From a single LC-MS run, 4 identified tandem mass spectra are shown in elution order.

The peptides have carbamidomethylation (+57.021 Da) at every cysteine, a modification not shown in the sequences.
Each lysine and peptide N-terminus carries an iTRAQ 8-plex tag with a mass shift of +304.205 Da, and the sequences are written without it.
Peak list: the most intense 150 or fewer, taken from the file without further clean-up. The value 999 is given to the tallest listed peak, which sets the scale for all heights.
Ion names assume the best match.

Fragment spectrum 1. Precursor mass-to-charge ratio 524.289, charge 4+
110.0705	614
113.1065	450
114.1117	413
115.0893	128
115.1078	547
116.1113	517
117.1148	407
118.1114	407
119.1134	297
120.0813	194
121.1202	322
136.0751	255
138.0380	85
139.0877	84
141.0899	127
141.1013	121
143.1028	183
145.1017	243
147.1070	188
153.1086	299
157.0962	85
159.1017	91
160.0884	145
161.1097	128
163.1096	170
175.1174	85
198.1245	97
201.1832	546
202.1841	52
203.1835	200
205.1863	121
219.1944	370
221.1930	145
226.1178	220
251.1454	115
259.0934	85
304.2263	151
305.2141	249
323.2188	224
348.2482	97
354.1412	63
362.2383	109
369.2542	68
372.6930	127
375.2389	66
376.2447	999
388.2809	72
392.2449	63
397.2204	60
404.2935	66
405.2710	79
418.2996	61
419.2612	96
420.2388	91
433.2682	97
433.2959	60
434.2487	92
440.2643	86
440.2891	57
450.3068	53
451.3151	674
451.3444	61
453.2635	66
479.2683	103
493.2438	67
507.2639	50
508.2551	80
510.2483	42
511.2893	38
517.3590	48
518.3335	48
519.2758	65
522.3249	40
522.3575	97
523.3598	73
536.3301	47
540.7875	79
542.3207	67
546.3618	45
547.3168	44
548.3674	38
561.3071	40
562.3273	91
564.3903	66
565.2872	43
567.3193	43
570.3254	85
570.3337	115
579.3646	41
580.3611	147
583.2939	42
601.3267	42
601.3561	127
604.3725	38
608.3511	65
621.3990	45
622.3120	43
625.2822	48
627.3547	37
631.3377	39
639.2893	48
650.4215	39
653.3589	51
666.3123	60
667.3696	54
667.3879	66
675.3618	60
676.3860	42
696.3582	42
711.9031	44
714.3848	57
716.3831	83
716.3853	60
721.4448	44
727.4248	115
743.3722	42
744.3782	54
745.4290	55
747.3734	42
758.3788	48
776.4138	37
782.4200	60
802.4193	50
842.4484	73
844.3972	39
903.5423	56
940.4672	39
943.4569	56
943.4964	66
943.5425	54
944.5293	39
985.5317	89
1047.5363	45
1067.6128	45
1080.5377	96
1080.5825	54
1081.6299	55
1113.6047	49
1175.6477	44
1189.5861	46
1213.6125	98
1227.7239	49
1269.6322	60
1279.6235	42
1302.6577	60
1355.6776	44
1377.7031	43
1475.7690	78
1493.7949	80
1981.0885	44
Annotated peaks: 451.32 y1 | 580.36 y2 | 727.42 y3 | 842.45 y4 | 943.50 y5 | 1080.58 y6 | 540.79 y6++ | 1493.79 y11 | 376.24 b1 | 601.36 b3 | 1175.65 y7-H2O | 667.37 y9-H2O++ | 1475.77 y11-H2O | 802.42 y12-H2O++ | 567.32 b9-H2O++ | 675.36 b11-H2O++ | 348.25 a1 | 354.14 int HTD | 110.07 imm. H | 113.11 reporter | 114.11 reporter | 115.11 reporter | 116.11 reporter | 117.11 reporter | 118.11 reporter | 119.11 reporter | 121.12 reporter
First choice: APQAAGTIHTDFEK, probability 99%
Bond coverage: 8 of 13 | Taxon: Arachis hypogaea | Precursor neutral mass: 2093.127 Da

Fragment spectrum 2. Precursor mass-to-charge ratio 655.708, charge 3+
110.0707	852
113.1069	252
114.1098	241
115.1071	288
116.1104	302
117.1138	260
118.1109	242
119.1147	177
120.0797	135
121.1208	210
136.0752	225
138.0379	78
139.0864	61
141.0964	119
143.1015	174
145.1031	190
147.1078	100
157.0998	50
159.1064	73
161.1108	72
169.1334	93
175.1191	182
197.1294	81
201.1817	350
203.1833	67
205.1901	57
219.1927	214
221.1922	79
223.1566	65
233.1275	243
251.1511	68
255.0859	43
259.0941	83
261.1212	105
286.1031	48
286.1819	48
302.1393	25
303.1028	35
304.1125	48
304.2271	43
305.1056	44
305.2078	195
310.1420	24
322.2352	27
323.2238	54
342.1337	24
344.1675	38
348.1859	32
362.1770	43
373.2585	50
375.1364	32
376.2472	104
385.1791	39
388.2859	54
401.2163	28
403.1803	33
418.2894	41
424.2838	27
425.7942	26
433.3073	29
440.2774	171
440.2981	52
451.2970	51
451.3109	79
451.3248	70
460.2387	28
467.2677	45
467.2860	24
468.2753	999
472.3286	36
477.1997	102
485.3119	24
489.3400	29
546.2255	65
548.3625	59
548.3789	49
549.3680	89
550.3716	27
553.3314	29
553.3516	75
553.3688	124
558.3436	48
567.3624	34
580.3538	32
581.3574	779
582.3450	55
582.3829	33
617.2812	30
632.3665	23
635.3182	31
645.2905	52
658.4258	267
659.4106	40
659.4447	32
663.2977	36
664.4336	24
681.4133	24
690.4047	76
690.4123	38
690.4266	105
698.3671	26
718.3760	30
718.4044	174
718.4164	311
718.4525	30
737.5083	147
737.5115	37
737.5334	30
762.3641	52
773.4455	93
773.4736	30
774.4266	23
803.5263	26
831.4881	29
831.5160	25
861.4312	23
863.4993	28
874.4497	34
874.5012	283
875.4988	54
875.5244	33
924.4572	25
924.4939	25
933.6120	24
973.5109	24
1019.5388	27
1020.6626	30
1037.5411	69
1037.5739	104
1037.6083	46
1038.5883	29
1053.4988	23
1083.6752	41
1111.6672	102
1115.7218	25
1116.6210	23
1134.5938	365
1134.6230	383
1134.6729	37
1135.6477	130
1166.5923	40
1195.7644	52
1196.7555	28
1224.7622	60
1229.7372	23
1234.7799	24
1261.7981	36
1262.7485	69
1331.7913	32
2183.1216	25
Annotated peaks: 175.12 y1 | 373.26 y3 | 472.33 y4 | 658.43 y6 | 773.45 y7 | 874.50 y8 | 1037.57 y9 | 1134.62 y10 | 468.28 b1 | 581.36 b2 | 718.42 b3 | 831.52 b4 | 1019.54 y9-H2O | 1116.62 y10-H2O | 440.28 a1 | 553.37 a2 | 690.43 a3 | 223.16 int LH-CO | 251.15 int LH | 286.10 int TDS-H2O | 304.11 int TDS | 403.18 int TDSV | 477.20 int PYTD | 663.30 int PYTDSV | 110.07 imm. H | 136.08 imm. Y | 113.11 reporter | 114.11 reporter | 115.11 reporter | 116.11 reporter | 117.11 reporter | 118.11 reporter | 119.11 reporter | 121.12 reporter | 875.50 y8 isotope
First choice: YLHIPYTDSVVVVR, probability 99%
Bond coverage: 11 of 13 | Precursor neutral mass: 1964.102 Da

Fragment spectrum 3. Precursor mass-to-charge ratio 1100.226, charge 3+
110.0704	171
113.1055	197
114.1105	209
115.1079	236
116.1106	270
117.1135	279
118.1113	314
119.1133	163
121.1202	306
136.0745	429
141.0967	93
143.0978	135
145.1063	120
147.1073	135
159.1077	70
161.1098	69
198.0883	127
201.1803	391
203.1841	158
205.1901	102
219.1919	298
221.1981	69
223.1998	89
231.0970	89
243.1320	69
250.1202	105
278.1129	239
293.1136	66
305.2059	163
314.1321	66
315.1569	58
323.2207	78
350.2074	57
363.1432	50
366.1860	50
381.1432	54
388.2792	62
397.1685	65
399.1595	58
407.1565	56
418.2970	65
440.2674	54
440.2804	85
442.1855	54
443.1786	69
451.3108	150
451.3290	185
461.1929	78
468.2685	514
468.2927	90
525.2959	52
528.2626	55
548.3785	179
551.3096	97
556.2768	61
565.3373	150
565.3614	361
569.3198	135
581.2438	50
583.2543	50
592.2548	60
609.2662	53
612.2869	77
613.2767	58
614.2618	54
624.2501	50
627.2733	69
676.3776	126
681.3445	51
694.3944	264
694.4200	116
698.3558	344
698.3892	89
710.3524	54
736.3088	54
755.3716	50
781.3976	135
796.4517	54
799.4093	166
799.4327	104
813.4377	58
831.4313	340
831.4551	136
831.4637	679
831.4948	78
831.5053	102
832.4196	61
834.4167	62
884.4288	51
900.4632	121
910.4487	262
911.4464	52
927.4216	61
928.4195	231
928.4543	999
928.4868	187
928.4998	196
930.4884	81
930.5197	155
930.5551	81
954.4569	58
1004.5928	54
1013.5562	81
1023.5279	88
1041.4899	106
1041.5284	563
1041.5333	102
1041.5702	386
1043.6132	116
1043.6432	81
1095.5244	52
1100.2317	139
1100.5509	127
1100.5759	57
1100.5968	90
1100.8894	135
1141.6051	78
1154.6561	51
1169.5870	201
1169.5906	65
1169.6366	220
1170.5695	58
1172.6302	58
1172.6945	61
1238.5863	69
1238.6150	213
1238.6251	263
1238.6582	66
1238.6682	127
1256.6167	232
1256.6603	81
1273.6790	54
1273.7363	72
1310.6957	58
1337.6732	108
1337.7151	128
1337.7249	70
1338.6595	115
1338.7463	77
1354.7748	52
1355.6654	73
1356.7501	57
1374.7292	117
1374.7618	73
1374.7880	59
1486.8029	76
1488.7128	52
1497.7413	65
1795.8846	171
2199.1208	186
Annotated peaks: 451.31 y1 | 565.36 y2 | 694.39 y3 | 831.46 y4 | 930.52 y5 | 1043.61 y6 | 1172.63 y7 | 1273.68 y8 | 1374.76 y9 | 468.27 b1 | 569.32 b2 | 698.36 b3 | 799.41 b4 | 928.45 b5 | 1041.53 b6 | 1169.59 b7 | 1256.62 b8 | 1355.67 b9 | 1795.88 b12 | 676.38 y3-H2O | 813.44 y4-H2O | 1154.66 y7-H2O | 1256.66 y8-NH3 | 1356.75 y9-H2O | 551.31 b2-H2O | 781.40 b4-H2O | 910.45 b5-H2O | 1023.53 b6-H2O | 1238.63 b8-H2O | 1337.67 b9-H2O | 1338.66 b9-NH3 | 440.28 a1 | 231.10 int TE | 243.13 int EI | 278.11 int YN | 293.11 int YE | 407.16 int NYE | 110.07 imm. H | 136.07 imm. Y | 113.11 reporter | 114.11 reporter | 115.11 reporter | 116.11 reporter | 117.11 reporter | 118.11 reporter | 119.11 reporter | 121.12 reporter | 911.45 b5-H2O isotope
First choice: YTETEIQSVYNYETTELVHENK, probability 99%
Bond coverage: 19 of 21 | Taxon: Arachis hypogaea | Precursor neutral mass: 3297.656 Da

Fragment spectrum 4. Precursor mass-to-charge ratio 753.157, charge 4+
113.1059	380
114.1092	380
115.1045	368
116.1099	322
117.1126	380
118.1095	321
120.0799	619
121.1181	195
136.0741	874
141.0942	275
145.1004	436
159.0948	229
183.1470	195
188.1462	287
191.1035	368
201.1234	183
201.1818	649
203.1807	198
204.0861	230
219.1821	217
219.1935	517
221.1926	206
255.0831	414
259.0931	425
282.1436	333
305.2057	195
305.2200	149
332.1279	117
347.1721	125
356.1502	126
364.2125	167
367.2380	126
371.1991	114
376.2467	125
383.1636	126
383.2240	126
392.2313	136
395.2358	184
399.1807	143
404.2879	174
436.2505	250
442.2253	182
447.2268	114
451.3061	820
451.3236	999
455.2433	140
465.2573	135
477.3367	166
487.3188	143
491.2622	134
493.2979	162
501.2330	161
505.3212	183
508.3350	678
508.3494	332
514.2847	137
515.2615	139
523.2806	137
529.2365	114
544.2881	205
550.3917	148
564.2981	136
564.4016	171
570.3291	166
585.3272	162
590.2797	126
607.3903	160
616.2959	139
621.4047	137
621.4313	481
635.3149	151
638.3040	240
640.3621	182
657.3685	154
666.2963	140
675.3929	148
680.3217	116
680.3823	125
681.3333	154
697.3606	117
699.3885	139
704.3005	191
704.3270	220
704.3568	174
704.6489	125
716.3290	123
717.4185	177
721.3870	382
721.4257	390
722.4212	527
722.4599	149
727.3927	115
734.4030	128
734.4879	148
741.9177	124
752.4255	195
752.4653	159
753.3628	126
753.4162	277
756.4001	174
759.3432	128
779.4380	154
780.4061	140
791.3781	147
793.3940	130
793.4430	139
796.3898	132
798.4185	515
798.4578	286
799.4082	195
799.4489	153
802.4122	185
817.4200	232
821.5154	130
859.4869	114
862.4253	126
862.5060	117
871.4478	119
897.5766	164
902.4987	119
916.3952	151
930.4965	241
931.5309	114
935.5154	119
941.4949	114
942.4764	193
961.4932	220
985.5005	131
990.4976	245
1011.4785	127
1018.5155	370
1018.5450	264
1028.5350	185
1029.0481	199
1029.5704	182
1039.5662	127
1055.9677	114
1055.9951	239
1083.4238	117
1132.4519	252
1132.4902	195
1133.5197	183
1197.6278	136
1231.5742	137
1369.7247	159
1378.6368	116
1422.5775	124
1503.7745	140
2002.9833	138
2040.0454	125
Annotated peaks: 451.32 y1 | 550.39 y2 | 722.42 y4 | 821.52 y5 | 493.30 b2 | 640.36 b3 | 727.39 b4 | 798.42 b5 | 961.49 b6 | 1018.52 b7 | 935.52 y6-NH3 | 780.41 b5-H2O | 2040.05 b18-H2O | 136.07 imm. Y | 113.11 reporter | 114.11 reporter | 115.10 reporter | 116.11 reporter | 117.11 reporter | 118.11 reporter | 121.12 reporter
First choice: TSFSAYGPATTAVTEIVGMVDGVK, probability 90%
Bond coverage: 10 of 23 | Taxon: Arachis hypogaea | Precursor neutral mass: 3008.599 Da

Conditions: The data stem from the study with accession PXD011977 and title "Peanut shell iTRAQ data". Species sampled: Arachis hypogaea. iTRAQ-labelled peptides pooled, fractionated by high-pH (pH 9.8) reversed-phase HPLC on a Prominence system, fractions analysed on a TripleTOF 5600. Conditions of this sample: run type: fraction series; material: shell; extract: high-pH reversed-phase peptide fraction; itraq channels: mixed treatment conditions. The proteins were cleaved with trypsin. Measurements were performed with TripleTOF 5600 as the instrument.